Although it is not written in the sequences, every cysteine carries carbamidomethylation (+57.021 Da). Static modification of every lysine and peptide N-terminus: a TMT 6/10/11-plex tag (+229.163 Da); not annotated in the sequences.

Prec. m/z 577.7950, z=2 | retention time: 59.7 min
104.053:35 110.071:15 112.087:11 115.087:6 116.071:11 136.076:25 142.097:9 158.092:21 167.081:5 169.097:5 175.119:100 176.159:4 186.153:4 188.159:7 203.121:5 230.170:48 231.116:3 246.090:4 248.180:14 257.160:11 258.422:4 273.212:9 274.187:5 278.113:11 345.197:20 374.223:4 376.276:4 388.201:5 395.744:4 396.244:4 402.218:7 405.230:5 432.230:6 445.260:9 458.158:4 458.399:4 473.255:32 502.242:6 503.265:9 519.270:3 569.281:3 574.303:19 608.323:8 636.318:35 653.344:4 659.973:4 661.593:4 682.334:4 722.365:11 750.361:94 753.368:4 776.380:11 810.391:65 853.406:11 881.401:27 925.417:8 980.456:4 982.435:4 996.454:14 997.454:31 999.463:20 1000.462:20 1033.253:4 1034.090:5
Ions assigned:
ion	m/z
y1	175.119
y2	274.187
y3	405.230
y4	519.270
y5	682.334
y6	753.368
y7	810.391
b1	345.197
b2	402.218
b3	473.255
b4	636.318
b5	750.361
b6	881.401
y1-NH3	158.092
y2-NH3	257.160
y3-NH3	388.201
y4-NH3	502.242
a2	374.223
a3	445.260
a4	608.323
a5	722.365
a6	853.406
parent-NH3²⁺	569.281
internal MV-CO	203.121
internal MV	231.116
internal NM	246.090
internal YN	278.113
imm M	104.053
imm R-NH3	112.087
imm Y	136.076
whole tag	230.170
Call: DGAYNMVR, probability 0.99
PTMs: only the fixed ones; Formula: C46[13C]4H80N13[15N]O15S; Monoisotopic mass: 1153.5753 Da; Precursor mass error: +0.1 ppm; Intensity explained: 69%; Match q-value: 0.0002; Species: Mus musculus

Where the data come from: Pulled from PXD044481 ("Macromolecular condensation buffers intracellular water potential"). The sample was obtained from Mus musculus. Conditions of this sample: material: primary lung fibroblasts; tmt channels: control, hypoosmotic, hyperosmotic, low temperature, high temperature (duplicates) mixed in one run. The proteins underwent trypsin digestion. Instrument used: Q Exactive. Fragmentation used: HCD.